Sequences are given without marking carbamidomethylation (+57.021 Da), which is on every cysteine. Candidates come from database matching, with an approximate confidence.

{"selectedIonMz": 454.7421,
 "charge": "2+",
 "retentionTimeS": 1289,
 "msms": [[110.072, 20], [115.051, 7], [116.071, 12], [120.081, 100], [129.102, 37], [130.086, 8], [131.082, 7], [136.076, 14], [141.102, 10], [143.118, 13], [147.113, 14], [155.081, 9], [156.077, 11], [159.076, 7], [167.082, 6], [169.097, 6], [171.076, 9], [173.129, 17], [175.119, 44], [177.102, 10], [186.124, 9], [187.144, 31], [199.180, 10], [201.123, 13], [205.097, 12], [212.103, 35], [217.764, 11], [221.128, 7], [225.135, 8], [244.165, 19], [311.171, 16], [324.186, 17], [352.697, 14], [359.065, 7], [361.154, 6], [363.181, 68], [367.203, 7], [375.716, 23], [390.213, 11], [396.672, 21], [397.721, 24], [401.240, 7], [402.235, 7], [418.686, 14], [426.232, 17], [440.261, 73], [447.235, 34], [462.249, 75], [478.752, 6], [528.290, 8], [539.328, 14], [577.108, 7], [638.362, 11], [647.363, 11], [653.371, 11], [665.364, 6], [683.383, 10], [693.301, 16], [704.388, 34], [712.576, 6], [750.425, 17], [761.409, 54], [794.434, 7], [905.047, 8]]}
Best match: FGK[GG]VGMR - 0.99
Mass error: -0.2 ppm
Share of listed intensity explained: 38%
Backbone bonds with an ion: 5 of 6
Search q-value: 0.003
Protein: 60s ribosomal protein l28 (A0A0F7SY71)
Residues: 53-59
Taxon: Phaffia rhodozyma
Precursor neutral mass: 907.470 Da
Residues the ladder does not order: G5-M6
Annotation:
120.081	imm. F
175.119	y1
177.102	a2
205.097	b2
352.697	y5++
363.181	y3
447.235	b3
462.249	y4
528.290	b4-H2O
704.388	y5
761.409	y6

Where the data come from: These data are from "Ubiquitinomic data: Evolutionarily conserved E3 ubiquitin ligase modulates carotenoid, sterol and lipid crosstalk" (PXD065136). Source organism: Phaffia rhodozyma. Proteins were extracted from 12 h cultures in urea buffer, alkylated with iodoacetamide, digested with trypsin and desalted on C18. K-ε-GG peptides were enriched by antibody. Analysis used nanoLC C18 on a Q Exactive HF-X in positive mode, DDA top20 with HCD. Conditions of this sample: strain: CBS 6938; genotype: wild type; material: cells; time: 12 h culture; extract: K-ε-GG ubiquitin remnant peptide enrichment. Proteolysis was carried out with trypsin. Note that the data were acquired on Q Exactive HF-X with HCD fragmentation.